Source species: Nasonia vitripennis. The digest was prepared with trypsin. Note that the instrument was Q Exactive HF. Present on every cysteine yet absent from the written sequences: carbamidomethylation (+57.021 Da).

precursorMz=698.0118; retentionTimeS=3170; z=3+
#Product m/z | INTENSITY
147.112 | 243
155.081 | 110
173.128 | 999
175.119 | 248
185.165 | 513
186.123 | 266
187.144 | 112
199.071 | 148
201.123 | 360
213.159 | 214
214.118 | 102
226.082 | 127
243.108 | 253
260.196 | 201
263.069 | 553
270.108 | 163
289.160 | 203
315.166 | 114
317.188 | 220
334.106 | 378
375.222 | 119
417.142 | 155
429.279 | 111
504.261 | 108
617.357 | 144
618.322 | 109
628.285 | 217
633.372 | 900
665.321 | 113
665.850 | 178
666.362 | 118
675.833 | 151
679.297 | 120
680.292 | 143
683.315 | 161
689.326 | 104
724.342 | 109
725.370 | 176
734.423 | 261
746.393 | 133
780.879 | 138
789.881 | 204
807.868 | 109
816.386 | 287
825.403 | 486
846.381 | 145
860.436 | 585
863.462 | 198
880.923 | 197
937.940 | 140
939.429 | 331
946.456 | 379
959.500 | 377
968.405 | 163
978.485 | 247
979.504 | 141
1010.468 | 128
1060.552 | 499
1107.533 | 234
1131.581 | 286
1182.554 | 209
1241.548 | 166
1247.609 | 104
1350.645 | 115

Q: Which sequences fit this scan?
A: SLNQAEVDKEDETPTLFR (0.99)

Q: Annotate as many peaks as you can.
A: y_1 175.119, y_5 633.372, y_5++ 317.188, y_6 734.423, y_7 863.462, y_8 978.485, y_9 1107.533, y_10++ 618.322, y_11 1350.645, y_11++ 675.833, y_12++ 725.370, y_13++ 789.881, y_14++ 825.403, y_16++ 946.456, b_2 201.123, b_3 315.166, y_13-H2O++ 780.879, y_14-H2O++ 816.386, y_15-NH3++ 880.923, y_16-NH3++ 937.940, a_2 173.128, int(NQ) 243.108
Further peaks fit a co-eluting peptide: M[+15.9949]DATVNELEDIK/2 at m/z 697.33, with y_1 147.112, y_2 260.196, b_2 263.069, b_3 334.106, y_3 375.222, y_6 746.393, y_7 860.436, y_8 959.500, y_9 1060.552, y_10 1131.581